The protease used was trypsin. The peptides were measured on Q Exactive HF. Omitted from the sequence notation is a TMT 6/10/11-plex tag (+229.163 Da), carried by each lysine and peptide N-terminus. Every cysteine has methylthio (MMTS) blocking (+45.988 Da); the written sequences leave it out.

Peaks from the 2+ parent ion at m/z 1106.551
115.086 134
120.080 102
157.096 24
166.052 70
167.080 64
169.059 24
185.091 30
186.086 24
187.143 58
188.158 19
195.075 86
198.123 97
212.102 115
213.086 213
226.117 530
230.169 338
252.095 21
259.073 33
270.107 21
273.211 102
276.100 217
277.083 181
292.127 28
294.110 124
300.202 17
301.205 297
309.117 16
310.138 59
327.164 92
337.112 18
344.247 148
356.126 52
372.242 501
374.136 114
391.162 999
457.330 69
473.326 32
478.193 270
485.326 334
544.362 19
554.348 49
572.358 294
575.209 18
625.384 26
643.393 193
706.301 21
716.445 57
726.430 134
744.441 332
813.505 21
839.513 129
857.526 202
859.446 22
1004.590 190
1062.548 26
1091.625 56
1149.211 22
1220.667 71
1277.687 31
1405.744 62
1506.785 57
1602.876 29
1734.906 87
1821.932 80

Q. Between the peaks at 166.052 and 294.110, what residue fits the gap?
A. The match is glutamine (Q): gap 128.058, residue mass 128.059.

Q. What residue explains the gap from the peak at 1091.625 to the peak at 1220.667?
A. Gap 129.042: glutamate (E), residue mass 129.043.

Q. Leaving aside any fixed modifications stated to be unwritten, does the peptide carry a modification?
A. Yes. To be listed: oxidation on M19.

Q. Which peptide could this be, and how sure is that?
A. AALSATIFSEGQTLDSPQM[+15.9949] - 99%

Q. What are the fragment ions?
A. 120.080 Imm-F | 157.096 int(SP-CO) | 166.052 y1 | 167.080 int(SP-H2O) | 185.091 int(SP) | 186.086 int(GQ) | 198.123 int(PQ-CO) | 226.117 int(PQ) | 230.169 cleaved tag | 273.211 a1 | 276.100 y2-H2O | 277.083 y2-NH3 | 294.110 y2 | 301.205 b1 | 327.164 y3-CH4SO | 344.247 a2 | 372.242 b2 | 374.136 y3-NH3 | 391.162 y3 | 457.330 a3 | 478.193 y4 | 485.326 b3 | 544.362 a4 | 554.348 b4-H2O | 572.358 b4 | 575.209 y5-H2O | 625.384 b5-H2O | 643.393 b5 | 706.301 y6 | 716.445 a6 | 726.430 b6-H2O | 744.441 b6 | 839.513 b7-H2O | 857.526 b7 | 1004.590 b8 | 1091.625 b9 | 1220.667 b10 | 1277.687 b11 | 1405.744 b12 | 1506.785 b13 | 1734.906 b15 | 1821.932 b16

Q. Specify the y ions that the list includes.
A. y1, y2, y3, y4 and y6.